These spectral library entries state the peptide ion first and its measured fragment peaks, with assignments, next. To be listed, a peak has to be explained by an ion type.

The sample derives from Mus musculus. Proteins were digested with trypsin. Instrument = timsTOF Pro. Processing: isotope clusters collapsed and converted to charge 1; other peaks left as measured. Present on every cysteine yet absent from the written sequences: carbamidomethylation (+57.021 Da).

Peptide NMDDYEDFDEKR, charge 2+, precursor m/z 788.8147
mass=432.26 | height=16.2 | label=y3
mass=459.12 | height=22.5 | label=b4-NH3
mass=476.15 | height=10.8 | label=b4
mass=608.75 | height=42.9 | label=y9++
mass=694.35 | height=22.4 | label=y5
mass=809.38 | height=50.9 | label=y6
mass=938.41 | height=100.0 | label=y7
mass=1101.47 | height=11.9 | label=y8
mass=1216.51 | height=37.5 | label=y9
mass=1331.54 | height=40.4 | label=y10
mass=1462.57 | height=30.5 | label=y11
Certainty: confident

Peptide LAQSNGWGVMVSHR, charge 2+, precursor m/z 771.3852
mass=399.21 | height=17.2 | label=y3
mass=498.29 | height=40.0 | label=y4
mass=554.26 | height=10.3 | label=b6-NH3
mass=629.32 | height=41.9 | label=y5
mass=670.32 | height=7.3 | label=y12-H2O++
mass=762.87 | height=27.9 | label=p-NH3++
mass=785.40 | height=100.0 | label=y7
mass=971.48 | height=20.5 | label=y8
mass=1028.50 | height=84.5 | label=y9
mass=1142.55 | height=10.1 | label=y10
mass=1143.57 | height=16.8 | label=b11
mass=1229.58 | height=27.5 | label=y11
Certainty: confident